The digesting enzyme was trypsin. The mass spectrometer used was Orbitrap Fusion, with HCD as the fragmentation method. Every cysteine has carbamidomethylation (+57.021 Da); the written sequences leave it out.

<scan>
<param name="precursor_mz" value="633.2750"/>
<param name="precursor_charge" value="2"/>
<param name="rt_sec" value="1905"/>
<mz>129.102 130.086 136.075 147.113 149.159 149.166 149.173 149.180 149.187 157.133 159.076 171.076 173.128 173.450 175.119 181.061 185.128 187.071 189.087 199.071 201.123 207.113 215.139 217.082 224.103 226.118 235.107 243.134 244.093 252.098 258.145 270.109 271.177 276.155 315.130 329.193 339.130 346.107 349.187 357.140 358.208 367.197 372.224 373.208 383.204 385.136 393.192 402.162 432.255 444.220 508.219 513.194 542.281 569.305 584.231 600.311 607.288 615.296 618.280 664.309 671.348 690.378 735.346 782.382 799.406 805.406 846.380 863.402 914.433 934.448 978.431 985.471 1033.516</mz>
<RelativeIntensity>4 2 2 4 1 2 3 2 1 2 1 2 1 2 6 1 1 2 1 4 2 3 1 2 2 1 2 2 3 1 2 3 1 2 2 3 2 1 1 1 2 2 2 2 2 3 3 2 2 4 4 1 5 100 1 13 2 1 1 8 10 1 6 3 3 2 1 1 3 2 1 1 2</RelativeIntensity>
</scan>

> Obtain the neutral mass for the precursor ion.
1264.535 Da [(m/z − 1.00728) × 2].

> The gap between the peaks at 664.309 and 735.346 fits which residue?
The match is alanine (A): gap 71.037, residue mass 71.037.

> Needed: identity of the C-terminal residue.
R = arginine.

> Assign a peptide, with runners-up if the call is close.
ESADQAGVDAM(+15.99)R, probability 0.99

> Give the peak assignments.
175.119 = y1, 189.087 = a2, 199.071 = b2-H2O, 217.082 = b2, 270.109 = b3-H2O, 329.193 = y3-CH4SO, 385.136 = b4-H2O, 393.192 = y3, 444.220 = y4-CH4SO, 508.219 = y4, 513.194 = b5-H2O, 584.231 = b6-H2O, 600.311 = y6-CH4SO, 607.288 = y5, 664.309 = y6, 671.348 = y7-CH4SO, 735.346 = y7, 799.406 = y8-CH4SO, 846.380 = y8-NH3, 863.402 = y8, 914.433 = y9-CH4SO, 978.431 = y9, 985.471 = y10-CH4SO